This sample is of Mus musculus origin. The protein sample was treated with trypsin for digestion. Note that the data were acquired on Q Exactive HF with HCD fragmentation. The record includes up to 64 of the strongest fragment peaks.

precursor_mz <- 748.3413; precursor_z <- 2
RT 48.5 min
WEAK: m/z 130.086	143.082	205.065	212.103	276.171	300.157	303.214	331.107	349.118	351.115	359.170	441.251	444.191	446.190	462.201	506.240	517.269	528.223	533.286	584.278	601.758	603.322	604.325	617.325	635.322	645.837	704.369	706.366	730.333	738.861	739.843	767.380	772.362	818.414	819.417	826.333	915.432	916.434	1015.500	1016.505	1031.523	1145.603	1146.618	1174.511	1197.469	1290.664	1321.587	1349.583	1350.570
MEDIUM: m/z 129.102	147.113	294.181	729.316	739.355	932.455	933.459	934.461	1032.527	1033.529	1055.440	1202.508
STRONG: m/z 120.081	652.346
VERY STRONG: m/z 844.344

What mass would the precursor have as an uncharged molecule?
The calculation (m/z − 1.00728) × 2 returns 1494.668 Da.

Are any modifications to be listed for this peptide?
The answer is no.

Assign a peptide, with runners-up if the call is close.
AAADREDDPNFFK [good]

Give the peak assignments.
120.081 -> Imm-F; 129.102 -> y1-H2O; 130.086 -> y1-NH3; 143.082 -> b2; 147.113 -> y1; 212.103 -> internal PN; 276.171 -> y2-H2O; 294.181 -> y2; 359.170 -> internal PNF; 441.251 -> y3; 462.201 -> b9-H2O²⁺; 506.240 -> internal PNFF; 528.223 -> b10²⁺; 584.278 -> y9²⁺; 601.758 -> b11²⁺; 635.322 -> y5-NH3; 652.346 -> y5; 729.316 -> b7; 767.380 -> y6; 826.333 -> b8-H2O; 844.344 -> b8; 1055.440 -> b10; 1174.511 -> a11; 1202.508 -> b11; 1321.587 -> a12; 1349.583 -> b12

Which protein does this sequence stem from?
Glutamate dehydrogenase 1, mitochondrial (Glud1, P26443), residues 56 to 68.

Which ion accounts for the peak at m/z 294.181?
m/z 294.181 is identified as y2, representing the last 2 residues (FK), charge 1+.

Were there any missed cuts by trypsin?
1 missed: after R5.

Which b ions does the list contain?
b2, b7, b8, b10, b11 and b12.